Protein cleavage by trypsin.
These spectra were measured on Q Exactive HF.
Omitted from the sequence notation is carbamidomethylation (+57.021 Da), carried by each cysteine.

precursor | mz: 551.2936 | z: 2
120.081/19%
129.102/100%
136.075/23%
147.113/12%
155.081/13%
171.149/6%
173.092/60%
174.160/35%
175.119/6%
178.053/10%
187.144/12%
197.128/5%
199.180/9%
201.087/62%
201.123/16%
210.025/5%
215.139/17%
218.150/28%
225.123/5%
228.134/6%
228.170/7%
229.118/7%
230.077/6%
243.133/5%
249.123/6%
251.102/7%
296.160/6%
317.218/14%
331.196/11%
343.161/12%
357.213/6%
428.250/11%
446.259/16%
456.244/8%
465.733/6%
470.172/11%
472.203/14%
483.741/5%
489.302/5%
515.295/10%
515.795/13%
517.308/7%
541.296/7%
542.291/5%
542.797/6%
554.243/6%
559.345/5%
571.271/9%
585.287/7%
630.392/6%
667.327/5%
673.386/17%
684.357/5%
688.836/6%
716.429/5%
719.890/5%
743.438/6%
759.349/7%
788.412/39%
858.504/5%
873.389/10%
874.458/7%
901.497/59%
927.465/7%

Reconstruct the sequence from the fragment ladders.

The precursor's neutral mass is 1100.573 Da, given m/z 551.2936 and charge 2+.

The y-ion series, read from the C-terminus, with a start of 19.018 (water plus a proton):
y2 218.150: +199.132 = perhaps A + K (order unknown)
y3 317.218: +99.068 = V
y4 446.259: +129.041 = E
y5 559.345: +113.086 = L/I
y6 673.386: +114.041 = N
y7 788.412: +115.026 = D
y8 901.497: +113.085 = L/I
Spacing between the final y ion and MH+: 200.08 = perhaps A + E (order unknown)

These singly charged ions give only part of the sequence: [200.08]LDNLEV[199.132]. L stands for leucine or isoleucine, which have the same mass.

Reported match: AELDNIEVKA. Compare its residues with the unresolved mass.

Gap 200.08 -> AE (200.080)
Gap 199.132 -> KA (199.132)
The peptide's calculated mass is 1100.571 Da.

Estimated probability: 99%
Peak annotations:
mz,ion
201.09,b2
173.09,a2
901.50,y8
788.41,y7
218.15,y2
673.39,y6
201.12,y2-NH3
446.26,y4
472.20,int(ELDN)
317.22,y3
343.16,int(LDN)
428.25,y4-H2O
456.24,int(LDNI)
296.16,b3-H2O
542.80,precursor-H2O^2 isotope
357.21,int(EVK)
559.35,y5
542.29,precursor-H2O^2